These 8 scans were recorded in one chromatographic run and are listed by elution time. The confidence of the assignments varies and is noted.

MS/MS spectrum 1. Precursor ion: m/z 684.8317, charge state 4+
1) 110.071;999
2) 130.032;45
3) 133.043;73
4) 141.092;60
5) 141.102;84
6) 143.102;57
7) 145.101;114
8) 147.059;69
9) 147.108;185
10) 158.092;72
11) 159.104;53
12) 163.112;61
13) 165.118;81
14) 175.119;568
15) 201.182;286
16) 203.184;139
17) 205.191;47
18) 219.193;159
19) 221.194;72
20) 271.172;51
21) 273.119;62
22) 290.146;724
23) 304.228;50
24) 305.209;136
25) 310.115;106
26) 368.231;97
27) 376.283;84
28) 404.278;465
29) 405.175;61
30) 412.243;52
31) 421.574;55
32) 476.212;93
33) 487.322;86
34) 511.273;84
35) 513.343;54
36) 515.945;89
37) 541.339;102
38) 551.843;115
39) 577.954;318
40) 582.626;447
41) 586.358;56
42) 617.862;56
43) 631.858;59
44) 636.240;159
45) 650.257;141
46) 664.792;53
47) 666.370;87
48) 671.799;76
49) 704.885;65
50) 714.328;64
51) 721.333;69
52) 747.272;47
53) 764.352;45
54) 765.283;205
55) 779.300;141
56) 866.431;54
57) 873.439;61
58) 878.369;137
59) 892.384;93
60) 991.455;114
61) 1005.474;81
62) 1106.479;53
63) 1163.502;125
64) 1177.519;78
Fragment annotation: 175.119 -> y1+ +R | 290.146 -> y2+ +D | 405.175 -> y3+ +D | 476.212 -> y4+ +A | 636.240 -> y5+ +C[+57.0215] | 765.283 -> y6+ +E | 878.369 -> y7+ +L | 991.455 -> y8+ +L | 1106.479 -> y9+ +D | 1163.502 -> y10+ +G | 404.278 -> b1+ +[+304.2054]-V | 541.339 -> b2+ +H | 271.172 -> b2++ | 487.322 -> b3++ +K[+304.2054] | 551.843 -> b4++ +E | 368.231 -> b4+++ | 631.858 -> b5++ +C[+57.0215] | 421.574 -> b5+++ | 873.439 -> b9++ | 582.626 -> b9+++ | 158.092 -> y1-NH3+ | 273.119 -> y2-NH3+ | 310.115 -> y5-NH3++ | 747.272 -> y6-H2O+ | 376.283 -> a1+ | 513.343 -> a2+ | 110.071 -> imm(H) | 133.043 -> imm(C(cam))
Best candidate: [+304.2054]-VHK[+304.2054]EC[+57.0215]C[+71.0371]HGDLLEC[+57.0215]ADDR
Confidence: 75%
Runners-up: another sequence or form (25%)

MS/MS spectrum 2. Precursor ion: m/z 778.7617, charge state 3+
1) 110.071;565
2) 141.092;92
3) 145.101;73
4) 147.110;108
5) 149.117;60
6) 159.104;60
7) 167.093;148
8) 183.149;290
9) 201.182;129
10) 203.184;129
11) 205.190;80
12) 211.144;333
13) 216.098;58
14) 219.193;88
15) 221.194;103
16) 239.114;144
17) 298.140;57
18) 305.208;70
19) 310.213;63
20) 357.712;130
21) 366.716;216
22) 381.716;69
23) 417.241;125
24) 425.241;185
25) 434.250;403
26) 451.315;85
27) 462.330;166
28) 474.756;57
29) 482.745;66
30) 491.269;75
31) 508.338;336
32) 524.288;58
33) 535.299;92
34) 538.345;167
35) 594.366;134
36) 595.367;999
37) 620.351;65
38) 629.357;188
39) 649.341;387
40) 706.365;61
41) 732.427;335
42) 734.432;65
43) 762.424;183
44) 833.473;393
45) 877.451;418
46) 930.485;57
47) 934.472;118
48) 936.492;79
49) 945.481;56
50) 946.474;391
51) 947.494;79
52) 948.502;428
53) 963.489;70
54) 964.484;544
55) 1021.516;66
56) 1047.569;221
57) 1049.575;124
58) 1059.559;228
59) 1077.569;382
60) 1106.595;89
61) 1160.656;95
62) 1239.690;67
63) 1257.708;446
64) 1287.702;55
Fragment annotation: 451.315 -> y1+ +K[+304.2054] | 538.345 -> y2+ +S | 732.427 -> y3+ +H[+57.0215] | 366.716 -> y3++ | 833.473 -> y4+ +T | 417.241 -> y4++ | 948.502 -> y5+ +D | 474.756 -> y5++ | 1047.569 -> y6+ +V | 524.288 -> y6++ | 1160.656 -> y7+ +L | 1257.708 -> y8+ +P | 629.357 -> y8++ | 434.250 -> b1+ +[+304.2054]-E | 535.299 -> b2+ +T | 649.341 -> b3+ +N | 762.424 -> b4+ +L | 877.451 -> b5+ +D | 964.484 -> b6+ +S | 1077.569 -> b7+ +L | 1287.702 -> b9+ +PL | 357.712 -> y3-H2O++ | 930.485 -> y5-H2O+ | 1239.690 -> y8-H2O+ | 620.351 -> y8-H2O++ | 946.474 -> b6-H2O+ | 1059.559 -> b7-H2O+ | 734.432 -> a4+ | 936.492 -> a6+ | 1049.575 -> a7+ | 183.149 -> int. LP-CO | 211.144 -> int. LP | 216.098 -> int. TN | 310.213 -> int. PLV | 425.241 -> int. PLVD | 110.071 -> imm(H)
Best candidate: [+304.2054]-ETNLDSLPLVDTH[+57.0215]SK[+304.2054]
Confidence: 70%
Runners-up: another sequence or form (30%)

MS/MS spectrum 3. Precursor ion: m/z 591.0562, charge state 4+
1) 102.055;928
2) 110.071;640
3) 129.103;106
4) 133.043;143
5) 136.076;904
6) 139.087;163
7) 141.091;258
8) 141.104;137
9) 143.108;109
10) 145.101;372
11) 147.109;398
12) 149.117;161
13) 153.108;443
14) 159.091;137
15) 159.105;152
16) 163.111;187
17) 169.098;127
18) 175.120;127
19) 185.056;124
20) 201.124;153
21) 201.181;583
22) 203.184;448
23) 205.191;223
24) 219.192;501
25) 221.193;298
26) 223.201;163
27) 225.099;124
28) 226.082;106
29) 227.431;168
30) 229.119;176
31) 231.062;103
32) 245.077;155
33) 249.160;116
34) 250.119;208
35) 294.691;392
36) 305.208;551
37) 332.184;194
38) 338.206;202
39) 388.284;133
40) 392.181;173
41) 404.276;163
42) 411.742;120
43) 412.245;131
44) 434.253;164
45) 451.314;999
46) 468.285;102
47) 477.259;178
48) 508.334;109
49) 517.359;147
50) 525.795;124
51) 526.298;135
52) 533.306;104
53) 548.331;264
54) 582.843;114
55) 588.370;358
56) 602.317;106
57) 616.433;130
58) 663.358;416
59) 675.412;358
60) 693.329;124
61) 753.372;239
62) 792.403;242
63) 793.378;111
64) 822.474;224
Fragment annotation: 451.314 -> y1+ +K[+304.2054] | 588.370 -> y2+ +H | 294.691 -> y2++ | 675.412 -> y3+ +S | 338.206 -> y3++ | 822.474 -> y4+ +F | 411.742 -> y4++ | 468.285 -> y5++ +L | 525.795 -> y6++ +D | 548.331 -> b2+ +K[+304.2054]D | 663.358 -> b3+ +D | 332.184 -> b3++ | 792.403 -> b4+ +E | 392.181 -> int. YLD | 102.055 -> imm(E) | 110.071 -> imm(H) | 136.076 -> imm(Y) | 305.208 -> intact tag | 526.298 -> y6++ M+1
Best candidate: K[+304.2054]DDEENYLDLFSHK[+304.2054]
Confidence: 95%
Precursor error: -6.5 ppm | Order taken from the database: K1-D2, E5-L8

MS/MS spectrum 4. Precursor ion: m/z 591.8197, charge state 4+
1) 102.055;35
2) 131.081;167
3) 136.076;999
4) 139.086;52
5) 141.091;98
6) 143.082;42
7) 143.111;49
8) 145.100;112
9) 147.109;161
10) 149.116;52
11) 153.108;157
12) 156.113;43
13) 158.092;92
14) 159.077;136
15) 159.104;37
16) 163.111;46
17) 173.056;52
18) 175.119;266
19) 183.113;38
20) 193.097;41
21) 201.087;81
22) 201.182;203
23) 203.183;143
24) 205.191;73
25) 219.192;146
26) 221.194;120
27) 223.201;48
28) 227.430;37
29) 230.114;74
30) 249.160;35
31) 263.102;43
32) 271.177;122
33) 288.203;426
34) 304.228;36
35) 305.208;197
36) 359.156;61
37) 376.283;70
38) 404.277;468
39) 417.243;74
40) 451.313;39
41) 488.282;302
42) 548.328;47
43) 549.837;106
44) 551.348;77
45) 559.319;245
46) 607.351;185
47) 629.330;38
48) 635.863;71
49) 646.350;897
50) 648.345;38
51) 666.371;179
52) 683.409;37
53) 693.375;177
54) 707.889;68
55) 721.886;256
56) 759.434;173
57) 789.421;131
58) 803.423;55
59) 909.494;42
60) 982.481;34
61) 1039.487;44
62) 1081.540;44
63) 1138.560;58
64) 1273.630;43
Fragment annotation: 175.119 -> y1+ +R | 288.203 -> y2+ +L | 417.243 -> y3+ +E | 488.282 -> y4+ +A | 559.319 -> y5+ +A | 646.350 -> y6+ +S | 759.434 -> y7+ +I | 404.277 -> b1+ +[+304.2054]-V | 551.348 -> b2+ +F | 666.371 -> b3+ +D | 549.837 -> b4++ +K[+304.2054] | 607.351 -> b5++ +D | 635.863 -> b6++ +G | 693.375 -> b7++ +N[+0.9840] | 721.886 -> b8++ +G | 803.423 -> b9++ +Y | 158.092 -> y1-NH3+ | 271.177 -> y2-NH3+ | 629.330 -> y6-NH3+ | 376.283 -> a1+ | 131.081 -> int. SA-CO | 143.082 -> int. AA | 159.077 -> int. SA | 173.056 -> int. DG | 201.087 -> int. AE | 230.114 -> int. SAA | 263.102 -> int. FD | 359.156 -> int. SAAE | 102.055 -> imm(E) | 136.076 -> imm(Y)
Best candidate: [+304.2054]-VFDK[+304.2054]DGN[+0.9840]GYISAAELR
Confidence: 98%
Precursor error: -3.6 ppm | Order taken from the database: none

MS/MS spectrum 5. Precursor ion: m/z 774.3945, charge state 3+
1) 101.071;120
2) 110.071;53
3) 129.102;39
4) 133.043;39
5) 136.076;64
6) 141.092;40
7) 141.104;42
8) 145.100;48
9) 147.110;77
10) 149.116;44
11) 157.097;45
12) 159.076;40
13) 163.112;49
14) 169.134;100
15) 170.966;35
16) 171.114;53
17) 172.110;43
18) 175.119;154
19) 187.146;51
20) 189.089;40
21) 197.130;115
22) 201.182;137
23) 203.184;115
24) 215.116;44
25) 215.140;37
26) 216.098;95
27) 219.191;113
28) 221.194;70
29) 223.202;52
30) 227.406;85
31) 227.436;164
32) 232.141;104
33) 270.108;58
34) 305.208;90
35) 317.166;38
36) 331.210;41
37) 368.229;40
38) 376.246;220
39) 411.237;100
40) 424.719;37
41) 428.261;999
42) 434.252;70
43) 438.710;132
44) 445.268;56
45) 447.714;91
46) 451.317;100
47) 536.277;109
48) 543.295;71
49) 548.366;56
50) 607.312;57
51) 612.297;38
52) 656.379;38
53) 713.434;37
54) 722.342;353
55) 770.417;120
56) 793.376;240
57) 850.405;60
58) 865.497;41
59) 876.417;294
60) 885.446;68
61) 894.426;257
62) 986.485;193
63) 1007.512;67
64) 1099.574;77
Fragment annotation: 175.119 -> y1+ +R | 232.141 -> y2+ +G | 331.210 -> y3+ +V | 428.261 -> y4+ +P | 543.295 -> y5+ +D | 656.379 -> y6+ +I | 770.417 -> y7+ +N | 885.446 -> y8+ +N[+0.9840] | 986.485 -> y9+ +T | 1099.574 -> y10+ +I | 376.246 -> b1+ +[+304.2054]-A | 536.277 -> b2+ +C[+57.0215] | 607.312 -> b3+ +A | 722.342 -> b4+ +D | 793.376 -> b5+ +A | 894.426 -> b6+ +T | 1007.512 -> b7+ +L | 215.116 -> y2-NH3+ | 411.237 -> y4-NH3+ | 876.417 -> b6-H2O+ | 129.102 -> int. VG-CO | 157.097 -> int. VG | 169.134 -> int. PV-CO | 187.146 -> int. TL-CO | 197.130 -> int. PV | 215.140 -> int. TL | 216.098 -> int. SQ | 101.071 -> imm(Q) | 133.043 -> imm(C(cam))
Best candidate: [+304.2054]-AC[+57.0215]ADATLSQITN[+0.9840]NIDPVGR
Confidence: 95%
Precursor error: -0.8 ppm | Protein: G protein subunit beta 1 (GNB1, A0A452E4A8) | Order taken from the database: S8-Q9

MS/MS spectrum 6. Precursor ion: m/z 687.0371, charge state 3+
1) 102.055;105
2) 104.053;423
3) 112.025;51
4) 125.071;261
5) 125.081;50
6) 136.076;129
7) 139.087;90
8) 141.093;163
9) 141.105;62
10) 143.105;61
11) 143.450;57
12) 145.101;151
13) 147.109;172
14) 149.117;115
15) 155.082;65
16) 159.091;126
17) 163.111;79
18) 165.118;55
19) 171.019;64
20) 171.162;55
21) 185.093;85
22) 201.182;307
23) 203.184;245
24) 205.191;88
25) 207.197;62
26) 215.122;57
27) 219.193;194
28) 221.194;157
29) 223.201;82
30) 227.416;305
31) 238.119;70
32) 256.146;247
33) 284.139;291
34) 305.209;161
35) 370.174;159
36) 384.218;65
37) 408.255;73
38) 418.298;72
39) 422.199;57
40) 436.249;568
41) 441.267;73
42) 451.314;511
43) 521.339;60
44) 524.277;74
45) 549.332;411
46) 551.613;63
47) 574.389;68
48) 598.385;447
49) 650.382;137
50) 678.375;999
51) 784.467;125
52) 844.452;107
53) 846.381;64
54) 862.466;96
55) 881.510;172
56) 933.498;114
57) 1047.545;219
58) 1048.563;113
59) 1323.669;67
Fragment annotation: 451.314 -> y1+ +K[+304.2054] | 598.385 -> y2+ +F | 784.467 -> y3+ +W | 881.510 -> y4+ +P | 441.267 -> y4++ | 436.249 -> b1+ +[+304.2054]-M | 549.332 -> b2+ +L | 678.375 -> b3+ +E | 862.466 -> b5+ +PS | 933.498 -> b6+ +A | 1047.545 -> b7+ +N | 384.218 -> y3-NH3++ | 844.452 -> b5-H2O+ | 408.255 -> a1+ | 521.339 -> a2+ | 650.382 -> a3+ | 185.093 -> int. PS | 284.139 -> int. PW | 370.174 -> int. PSAN | 102.055 -> imm(E) | 104.053 -> imm(M) | 159.091 -> imm(W) | 305.209 -> intact tag
Best candidate: [+304.2054]-MLEPSANMPWFK[+304.2054]
Confidence: 99%
Precursor error: +0.1 ppm | Order taken from the database: P4-S5

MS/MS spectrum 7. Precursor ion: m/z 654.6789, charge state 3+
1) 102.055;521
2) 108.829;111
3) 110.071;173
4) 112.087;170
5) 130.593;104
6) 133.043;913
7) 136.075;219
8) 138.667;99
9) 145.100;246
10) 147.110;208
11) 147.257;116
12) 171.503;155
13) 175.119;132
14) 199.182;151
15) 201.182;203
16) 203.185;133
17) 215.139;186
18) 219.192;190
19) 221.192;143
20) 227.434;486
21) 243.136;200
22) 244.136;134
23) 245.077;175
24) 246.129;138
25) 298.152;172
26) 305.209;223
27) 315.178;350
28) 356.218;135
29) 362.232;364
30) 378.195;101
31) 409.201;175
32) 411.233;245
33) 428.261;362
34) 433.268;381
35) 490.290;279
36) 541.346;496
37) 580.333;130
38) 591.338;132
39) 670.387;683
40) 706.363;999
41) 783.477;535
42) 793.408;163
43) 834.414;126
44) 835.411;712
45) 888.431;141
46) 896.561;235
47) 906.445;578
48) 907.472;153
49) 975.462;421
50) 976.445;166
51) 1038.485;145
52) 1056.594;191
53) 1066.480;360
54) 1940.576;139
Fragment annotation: 175.119 -> y1+ +R | 244.136 -> y2+ +S[-18.0106] | 315.178 -> y3+ +A | 428.261 -> y4+ +L | 541.346 -> y5+ +I | 670.387 -> y6+ +E | 783.477 -> y7+ +I | 896.561 -> y8+ +L | 1056.594 -> y9+ +C[+57.0215] | 362.232 -> b1+ +[+304.2054]-G | 433.268 -> b2+ +A | 490.290 -> b3+ +G | 591.338 -> b4+ +T | 706.363 -> b5+ +D | 835.411 -> b6+ +E | 906.445 -> b7+ +A | 1066.480 -> b8+ +C[+57.0215] | 298.152 -> y3-NH3+ | 411.233 -> y4-NH3+ | 888.431 -> b7-H2O+ | 1038.485 -> a8+ | 245.077 -> int. DE | 356.218 -> int. LIE | 102.055 -> imm(E) | 112.087 -> imm(R-NH3) | 133.043 -> imm(C(cam))
Best candidate: [+304.2054]-GAGTDEAC[+57.0215]LIEILAS[-18.0106]R
Confidence: 90%
Precursor error: -2.3 ppm | Order taken from the database: none

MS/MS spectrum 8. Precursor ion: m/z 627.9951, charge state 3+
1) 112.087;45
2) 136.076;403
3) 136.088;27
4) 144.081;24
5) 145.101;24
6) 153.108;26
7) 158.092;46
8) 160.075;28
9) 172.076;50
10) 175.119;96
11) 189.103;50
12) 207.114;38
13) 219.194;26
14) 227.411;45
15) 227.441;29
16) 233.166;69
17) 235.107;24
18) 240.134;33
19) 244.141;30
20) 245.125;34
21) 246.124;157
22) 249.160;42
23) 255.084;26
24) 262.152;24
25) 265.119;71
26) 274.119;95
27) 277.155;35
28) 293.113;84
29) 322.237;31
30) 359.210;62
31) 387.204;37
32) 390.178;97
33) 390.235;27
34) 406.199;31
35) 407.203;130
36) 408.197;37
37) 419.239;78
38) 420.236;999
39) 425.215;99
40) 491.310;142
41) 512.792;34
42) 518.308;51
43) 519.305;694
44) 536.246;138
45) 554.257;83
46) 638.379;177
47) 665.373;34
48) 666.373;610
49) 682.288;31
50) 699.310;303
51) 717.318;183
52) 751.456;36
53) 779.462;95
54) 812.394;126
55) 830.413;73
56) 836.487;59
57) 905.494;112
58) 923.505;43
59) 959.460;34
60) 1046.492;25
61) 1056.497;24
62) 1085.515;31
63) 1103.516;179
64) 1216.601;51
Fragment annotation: none made
Best candidate: unknown

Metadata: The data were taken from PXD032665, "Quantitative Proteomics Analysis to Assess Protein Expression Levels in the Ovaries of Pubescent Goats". Organism: Capra hircus. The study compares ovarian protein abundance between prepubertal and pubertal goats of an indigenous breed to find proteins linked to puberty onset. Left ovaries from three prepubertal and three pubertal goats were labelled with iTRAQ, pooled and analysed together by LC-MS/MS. Conditions of this sample: strain: Anhui white goat; material: ovary; itraq mix: prepubertal and pubertal ovaries. Protease: trypsin. The instrument was Q Exactive HF.